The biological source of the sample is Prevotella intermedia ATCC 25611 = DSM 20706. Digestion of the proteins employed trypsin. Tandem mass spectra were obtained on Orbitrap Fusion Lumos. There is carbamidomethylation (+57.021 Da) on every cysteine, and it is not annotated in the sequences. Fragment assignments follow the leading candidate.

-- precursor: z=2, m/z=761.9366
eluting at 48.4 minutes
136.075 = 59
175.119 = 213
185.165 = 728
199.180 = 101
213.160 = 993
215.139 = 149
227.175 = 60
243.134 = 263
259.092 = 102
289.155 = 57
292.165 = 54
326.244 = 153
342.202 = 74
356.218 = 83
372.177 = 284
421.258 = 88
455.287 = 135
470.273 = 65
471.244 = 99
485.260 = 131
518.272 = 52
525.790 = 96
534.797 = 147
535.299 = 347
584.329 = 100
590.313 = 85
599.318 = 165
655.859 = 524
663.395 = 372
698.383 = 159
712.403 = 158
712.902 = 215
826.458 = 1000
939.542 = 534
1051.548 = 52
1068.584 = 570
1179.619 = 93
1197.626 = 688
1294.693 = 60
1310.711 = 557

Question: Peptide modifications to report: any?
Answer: Nope.

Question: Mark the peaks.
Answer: 136.08 [imm(Y)], 175.12 [y1], 185.17 [a2], 199.18 [int. LL-CO], 213.16 [b2], 215.14 [int. LE-CO], 227.18 [int. LL], 243.13 [int. LE], 259.09 [int. EE], 292.17 [int. YK], 326.24 [b3], 356.22 [int. LLE], 372.18 [int. LEE], 421.26 [y3], 455.29 [b4], 470.27 [y7^2], 485.26 [int. LLEE], 518.27 [y4-NH3], 525.79 [y8-H2O^2], 534.80 [y8^2], 535.30 [y4], 584.33 [b5], 590.31 [y9-H2O^2], 599.32 [y9^2], 655.86 [y10^2], 663.40 [y5], 712.40 [y11^2], 712.90 [y11^2 isotope], 826.46 [y6], 939.54 [y7], 1068.58 [y8], 1179.62 [y9-H2O], 1197.63 [y9], 1310.71 [y10]

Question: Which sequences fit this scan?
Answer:
1. VLLEEIYKNFVR | 0.99

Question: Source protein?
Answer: M3 family peptidase (D2S45_04730, A0A424Z924), residues 166 to 177 (not unique: other genes encoding it, 12).

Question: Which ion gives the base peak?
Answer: The ion y6 gives the peak at m/z 826.458; it corresponds to the last 6 residues (YKNFVR), charge 1+.